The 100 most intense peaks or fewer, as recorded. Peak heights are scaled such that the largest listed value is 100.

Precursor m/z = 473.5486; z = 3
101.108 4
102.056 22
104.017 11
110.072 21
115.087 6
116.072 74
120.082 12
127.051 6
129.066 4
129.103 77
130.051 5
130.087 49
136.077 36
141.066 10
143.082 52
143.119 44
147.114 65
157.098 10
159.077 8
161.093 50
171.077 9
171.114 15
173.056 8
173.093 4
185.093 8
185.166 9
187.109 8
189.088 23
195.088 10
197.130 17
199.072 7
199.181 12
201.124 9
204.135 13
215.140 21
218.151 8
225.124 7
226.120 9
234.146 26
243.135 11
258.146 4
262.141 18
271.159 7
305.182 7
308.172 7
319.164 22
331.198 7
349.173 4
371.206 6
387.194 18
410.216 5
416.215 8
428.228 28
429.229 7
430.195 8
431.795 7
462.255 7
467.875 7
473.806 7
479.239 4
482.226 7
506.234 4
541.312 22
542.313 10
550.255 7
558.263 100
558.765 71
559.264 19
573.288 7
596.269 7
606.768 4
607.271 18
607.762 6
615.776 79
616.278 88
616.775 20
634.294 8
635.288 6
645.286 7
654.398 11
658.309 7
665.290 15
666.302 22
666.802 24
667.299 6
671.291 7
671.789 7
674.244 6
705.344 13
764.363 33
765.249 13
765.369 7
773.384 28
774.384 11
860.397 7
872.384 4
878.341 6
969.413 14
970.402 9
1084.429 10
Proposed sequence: STN(deam)SRFENYGDK, probability 99%
Molecular formula: C59H87N17O24; Theoretical neutral mass: 1417.6110 Da; Precursor mass error: +9.1 ppm; Matched intensity: 49%; Bonds covered: 9 of 11; Order taken from the database: S4-R5, F6-E7
Fragment ions:
imm(K) 101.108
imm(E) 102.056
imm(F) 120.082
y1-H2O 129.103
y1-NH3 130.087
imm(Y) 136.077
y1 147.114
a2 161.093
b2-H2O 171.077
b2 189.088
y2 262.141
y3 319.164
p-NH3+++ 467.875
y4 482.226
y8-NH3++ 506.234
y9++ 558.263
y9++ iso1 558.765
y9++ iso2 559.264
y5 596.269
y10-H2O++ 606.768
y10++ 615.776
y10++ iso1 616.278
y10++ iso2 616.775
y11++ 666.302
y11++ iso1 666.802
y11++ iso2 667.299
y7 872.384

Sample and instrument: Species of origin: Homo sapiens. For digestion, trypsin was used. Tandem mass spectra were obtained by HCD.